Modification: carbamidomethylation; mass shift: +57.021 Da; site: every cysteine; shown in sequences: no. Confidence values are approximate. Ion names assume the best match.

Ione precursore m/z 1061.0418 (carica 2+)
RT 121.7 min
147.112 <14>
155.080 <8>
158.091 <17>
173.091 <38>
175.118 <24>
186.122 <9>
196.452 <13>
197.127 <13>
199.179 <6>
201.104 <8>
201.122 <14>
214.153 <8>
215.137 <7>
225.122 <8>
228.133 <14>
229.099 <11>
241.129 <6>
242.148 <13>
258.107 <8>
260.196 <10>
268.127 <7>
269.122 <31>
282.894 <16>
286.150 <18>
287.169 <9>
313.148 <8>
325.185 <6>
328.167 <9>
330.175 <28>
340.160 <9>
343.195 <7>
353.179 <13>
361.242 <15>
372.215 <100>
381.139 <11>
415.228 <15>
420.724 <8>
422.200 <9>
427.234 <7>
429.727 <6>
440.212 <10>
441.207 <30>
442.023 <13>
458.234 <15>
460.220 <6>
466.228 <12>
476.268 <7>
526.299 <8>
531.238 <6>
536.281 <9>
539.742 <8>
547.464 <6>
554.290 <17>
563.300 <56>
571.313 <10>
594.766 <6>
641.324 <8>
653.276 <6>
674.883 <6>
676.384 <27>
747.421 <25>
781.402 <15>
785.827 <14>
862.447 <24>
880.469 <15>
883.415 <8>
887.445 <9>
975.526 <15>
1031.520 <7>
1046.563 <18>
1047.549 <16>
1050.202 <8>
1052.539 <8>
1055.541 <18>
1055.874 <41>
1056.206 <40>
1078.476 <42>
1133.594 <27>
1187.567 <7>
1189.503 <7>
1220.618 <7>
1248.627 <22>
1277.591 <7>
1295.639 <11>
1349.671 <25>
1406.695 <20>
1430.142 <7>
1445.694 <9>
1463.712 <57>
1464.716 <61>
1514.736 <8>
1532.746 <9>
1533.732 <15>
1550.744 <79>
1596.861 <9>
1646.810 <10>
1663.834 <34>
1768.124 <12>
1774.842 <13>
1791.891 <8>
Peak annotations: 147.112 = y1, 260.196 = y2, 361.242 = y3, 476.268 = y4, 563.300 = y5, 676.384 = y6, 747.421 = y7, 862.447 = y8, 975.526 = y9, 1046.563 = y10, 1133.594 = y11, 1248.627 = y12, 1349.671 = y13, 1406.695 = y14, 1463.712 = y15, 1550.744 = y16, 1663.834 = y17, 1791.891 = y18, 173.091 = b2, 330.175 = b3, 458.234 = b4, 571.313 = b5, 1532.746 = y16-18, 1533.732 = y16-17, 1646.810 = y17-17, 887.445 = y18-18(2+), 155.080 = b2-18, 313.148 = b3-17, 441.207 = b4-17, 554.290 = b5-17, 641.324 = b6-17, 197.127 = TL-18 internal, 201.122 = LS internal, 214.153 = QL-28 internal, 215.137 = TL internal, 242.148 = QL internal, 286.150 = R(+0.98)Q internal, 1464.716 = y15 iso1
Sequence: TAR(+0.98)QLSGGTDSALDALSDTLK (0.90)
Modifications: citrullination on R3
Precursor mass error: +4.4 ppm
Intensity explained: 50%
Backbone bonds with an ion: 19 of 20
Protein's organism: Sparus aurata
Residues the ladder does not order: T1-A2

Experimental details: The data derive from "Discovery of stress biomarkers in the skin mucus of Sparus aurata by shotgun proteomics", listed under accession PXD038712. Sample: Sparus aurata. Recorded for this sample: material: skin mucus; treatment: hypoxia. Protease: trypsin. Source instrument: Q Exactive.